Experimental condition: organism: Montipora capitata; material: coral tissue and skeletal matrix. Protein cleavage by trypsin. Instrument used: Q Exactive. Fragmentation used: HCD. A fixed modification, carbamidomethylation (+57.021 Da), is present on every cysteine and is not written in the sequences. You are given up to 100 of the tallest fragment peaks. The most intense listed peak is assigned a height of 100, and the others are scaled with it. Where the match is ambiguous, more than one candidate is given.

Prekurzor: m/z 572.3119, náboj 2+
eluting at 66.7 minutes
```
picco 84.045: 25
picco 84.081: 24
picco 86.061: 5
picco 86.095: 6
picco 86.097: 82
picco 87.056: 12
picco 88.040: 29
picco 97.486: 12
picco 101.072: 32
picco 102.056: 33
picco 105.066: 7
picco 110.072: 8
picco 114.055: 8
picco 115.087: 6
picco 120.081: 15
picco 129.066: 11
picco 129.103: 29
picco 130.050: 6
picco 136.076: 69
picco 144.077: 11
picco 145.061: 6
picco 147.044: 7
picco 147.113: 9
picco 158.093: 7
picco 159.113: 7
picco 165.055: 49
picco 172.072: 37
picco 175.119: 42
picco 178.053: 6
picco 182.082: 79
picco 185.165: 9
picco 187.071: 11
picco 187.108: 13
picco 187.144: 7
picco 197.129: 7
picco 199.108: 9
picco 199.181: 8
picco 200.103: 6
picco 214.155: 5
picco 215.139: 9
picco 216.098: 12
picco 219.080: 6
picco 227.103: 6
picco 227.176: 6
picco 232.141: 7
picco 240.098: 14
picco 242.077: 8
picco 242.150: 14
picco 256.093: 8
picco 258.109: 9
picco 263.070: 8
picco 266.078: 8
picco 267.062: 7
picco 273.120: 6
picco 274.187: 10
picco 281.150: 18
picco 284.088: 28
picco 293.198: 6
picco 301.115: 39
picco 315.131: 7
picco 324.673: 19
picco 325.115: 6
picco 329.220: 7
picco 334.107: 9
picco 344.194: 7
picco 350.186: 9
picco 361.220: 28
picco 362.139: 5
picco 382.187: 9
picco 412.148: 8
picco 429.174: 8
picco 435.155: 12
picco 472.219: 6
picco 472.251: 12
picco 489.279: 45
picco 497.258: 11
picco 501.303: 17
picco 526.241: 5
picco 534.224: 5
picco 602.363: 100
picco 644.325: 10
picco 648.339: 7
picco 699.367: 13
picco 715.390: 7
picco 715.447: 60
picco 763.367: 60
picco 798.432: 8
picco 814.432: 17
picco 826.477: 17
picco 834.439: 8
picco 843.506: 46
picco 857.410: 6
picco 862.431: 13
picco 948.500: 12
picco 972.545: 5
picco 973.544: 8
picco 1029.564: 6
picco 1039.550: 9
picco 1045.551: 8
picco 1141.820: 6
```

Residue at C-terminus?
R = arginine.

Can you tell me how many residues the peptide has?
The peptide is 10 residues long.

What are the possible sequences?
EGNQITINVR
Assignment confidence: 85%
Next best: EGNQIITNVR (confidence 15%)
The peaks leave doubt about the order of one residue pair.

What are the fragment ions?
y1 at 175.119 | y2 at 274.187 | y5 at 602.363 | y6 at 715.447 | y7 at 843.506 | b2 at 187.071 | b3 at 301.115 | b4 at 429.174 | y1-NH3 at 158.093 | y7-NH3 at 826.477 | b3-NH3 at 284.088 | b4-NH3 at 412.148 | a1 at 102.056 | a3 at 273.120 | immonium E-H2O at 84.045 | immonium L/I at 86.097 | immonium N at 87.056 | immonium Q at 101.072

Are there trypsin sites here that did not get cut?
Zero missed sites.

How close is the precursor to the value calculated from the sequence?
From the calculated m/z, 572.3095, an error of +4.2 ppm follows.